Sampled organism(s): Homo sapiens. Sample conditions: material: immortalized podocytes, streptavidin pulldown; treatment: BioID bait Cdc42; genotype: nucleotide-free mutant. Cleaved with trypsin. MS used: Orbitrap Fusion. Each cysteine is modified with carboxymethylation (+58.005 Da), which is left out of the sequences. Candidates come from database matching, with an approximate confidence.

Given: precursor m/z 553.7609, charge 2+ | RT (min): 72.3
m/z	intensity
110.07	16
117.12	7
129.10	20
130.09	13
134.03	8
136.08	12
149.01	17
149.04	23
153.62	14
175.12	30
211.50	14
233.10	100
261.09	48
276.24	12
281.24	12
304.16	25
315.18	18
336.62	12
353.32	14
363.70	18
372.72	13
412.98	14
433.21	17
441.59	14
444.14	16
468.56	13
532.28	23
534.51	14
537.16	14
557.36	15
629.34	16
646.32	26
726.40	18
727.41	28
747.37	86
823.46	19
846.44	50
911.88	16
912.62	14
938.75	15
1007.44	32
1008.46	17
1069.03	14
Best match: VCVTNVEER (0.99)
PTMs: only the fixed ones
Precursor error: -0.1 ppm
Intensity explained: 44%
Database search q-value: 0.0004
Source protein: Rho GTPase-activating protein 29 (ARHGAP29, Q52LW3)
Position in protein: 391-399
Residues whose order the peaks leave open: N5-V6
Peak identities:
110.07	16	?
117.12	7	?
129.10	20	?
130.09	13	?
134.03	8	?
136.08	12	?
149.01	17	?
149.04	23	?
153.62	14	?
175.12	30	y_1
211.50	14	?
233.10	100	a_2
261.09	48	b_2
276.24	12	?
281.24	12	?
304.16	25	y_2
315.18	18	?
336.62	12	?
353.32	14	?
363.70	18	?
372.72	13	?
412.98	14	?
433.21	17	y_3
441.59	14	?
444.14	16	?
468.56	13	?
532.28	23	?
534.51	14	?
537.16	14	?
557.36	15	?
629.34	16	?
646.32	26	y_5
726.40	18	?
727.41	28	?
747.37	86	y_6
823.46	19	?
846.44	50	y_7
911.88	16	?
912.62	14	?
938.75	15	?
1007.44	32	y_8
1008.46	17	?
1069.03	14	?